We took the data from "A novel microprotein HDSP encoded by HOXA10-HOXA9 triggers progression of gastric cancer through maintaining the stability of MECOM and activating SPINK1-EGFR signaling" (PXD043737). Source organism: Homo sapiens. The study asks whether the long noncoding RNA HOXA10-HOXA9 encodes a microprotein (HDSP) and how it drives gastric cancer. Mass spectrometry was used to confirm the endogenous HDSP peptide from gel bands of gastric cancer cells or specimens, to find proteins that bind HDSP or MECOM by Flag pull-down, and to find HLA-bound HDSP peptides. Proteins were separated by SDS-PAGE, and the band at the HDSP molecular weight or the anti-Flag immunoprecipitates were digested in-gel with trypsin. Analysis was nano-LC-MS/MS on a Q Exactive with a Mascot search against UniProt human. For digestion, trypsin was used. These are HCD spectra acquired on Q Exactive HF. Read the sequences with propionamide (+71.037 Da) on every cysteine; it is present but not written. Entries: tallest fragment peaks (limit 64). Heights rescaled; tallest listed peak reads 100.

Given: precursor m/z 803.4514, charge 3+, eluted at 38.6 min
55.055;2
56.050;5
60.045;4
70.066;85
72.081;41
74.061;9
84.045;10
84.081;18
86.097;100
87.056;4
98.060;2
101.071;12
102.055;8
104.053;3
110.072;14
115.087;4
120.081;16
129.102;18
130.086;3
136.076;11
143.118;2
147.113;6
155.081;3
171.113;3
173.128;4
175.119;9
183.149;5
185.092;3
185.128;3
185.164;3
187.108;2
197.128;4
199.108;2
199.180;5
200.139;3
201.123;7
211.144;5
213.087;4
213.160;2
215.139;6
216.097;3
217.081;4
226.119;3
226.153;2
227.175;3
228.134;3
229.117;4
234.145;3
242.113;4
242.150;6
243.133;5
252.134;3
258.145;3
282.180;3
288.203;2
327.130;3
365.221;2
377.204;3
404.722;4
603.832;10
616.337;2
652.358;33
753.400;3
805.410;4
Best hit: KPPM(+15.99)LQPLALPPGLSVHQALER - 90%
Mods: oxidation on M4; Chemical formula: C109H182N30O29S; Calculated mass: 2407.3410 Da; Matched intensity: 75%; Cleavages seen: 7 of 21; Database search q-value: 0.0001
Assignments: y1 = 175.119, y5 = 616.337, y6 = 753.400, y6^2 = 377.204, y11^2 = 603.832, y12^2 = 652.358, b2 = 226.153, b7^2 = 404.722, int. GL-CO = 143.118, int. PG = 155.081, int. GL = 171.113, int. LS-CO = 173.128, int. PL-CO = 183.149, int. LA = 185.128, int. SV = 187.108, int. LS = 201.123, int. PL = 211.144, int. LE-CO = 215.139, int. QP = 226.119, int. LQ = 242.150, int. LE = 243.133, int. PPG = 252.134, int. GLS = 258.145, int. PLA = 282.180, int. LPPG = 365.221, Imm-S = 60.045, Imm-P = 70.066, Imm-V = 72.081, Imm-E-H2O = 84.045, Imm-K-NH3 = 84.081, Imm-L/I = 86.097, Imm-Q = 101.071, Imm-E = 102.055, Imm-M = 104.053, Imm-H = 110.072